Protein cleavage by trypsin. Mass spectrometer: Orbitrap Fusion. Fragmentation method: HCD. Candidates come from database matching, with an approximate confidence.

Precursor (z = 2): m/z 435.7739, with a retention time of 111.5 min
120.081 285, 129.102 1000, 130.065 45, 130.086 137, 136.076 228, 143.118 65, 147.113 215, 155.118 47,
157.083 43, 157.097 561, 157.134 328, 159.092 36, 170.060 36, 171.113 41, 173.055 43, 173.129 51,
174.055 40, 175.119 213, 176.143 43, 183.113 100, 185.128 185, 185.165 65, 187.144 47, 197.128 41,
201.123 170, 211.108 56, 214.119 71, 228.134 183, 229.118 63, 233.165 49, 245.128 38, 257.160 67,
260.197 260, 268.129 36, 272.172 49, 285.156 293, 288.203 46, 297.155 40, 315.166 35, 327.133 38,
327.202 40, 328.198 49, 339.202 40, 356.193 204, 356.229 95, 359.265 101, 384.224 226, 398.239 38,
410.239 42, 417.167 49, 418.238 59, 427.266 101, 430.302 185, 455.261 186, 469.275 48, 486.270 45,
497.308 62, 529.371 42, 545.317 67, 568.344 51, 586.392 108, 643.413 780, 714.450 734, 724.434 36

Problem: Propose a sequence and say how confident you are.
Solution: [Carbamyl]-LAGGVAVIK 0.85

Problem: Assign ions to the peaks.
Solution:
| m/z | ion |
|---|---|
| 129.102 | a1 |
| 130.086 | y1-NH3 |
| 143.118 | int(VA-CO) |
| 147.113 | y1 |
| 157.097 | b1 |
| 171.113 | int(VA) |
| 214.119 | int(GGV) |
| 228.134 | b2 |
| 257.160 | a3 |
| 260.197 | y2 |
| 285.156 | b3 |
| 327.202 | int(GVAV) |
| 359.265 | y3 |
| 430.302 | y4 |
| 529.371 | y5 |
| 586.392 | y6 |
| 643.413 | y7 |
| 714.450 | y8 |
| 724.434 | b8 |

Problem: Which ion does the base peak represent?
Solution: The signal at m/z 129.102 corresponds to a1, namely the first residue (L), charge 1+, minus CO.

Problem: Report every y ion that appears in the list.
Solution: y1, y2, y3, y4, y5, y6, y7 and y8.

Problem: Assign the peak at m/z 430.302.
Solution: The ion y4 accounts for m/z 430.302: the last 4 residues (AVIK), charge 1+.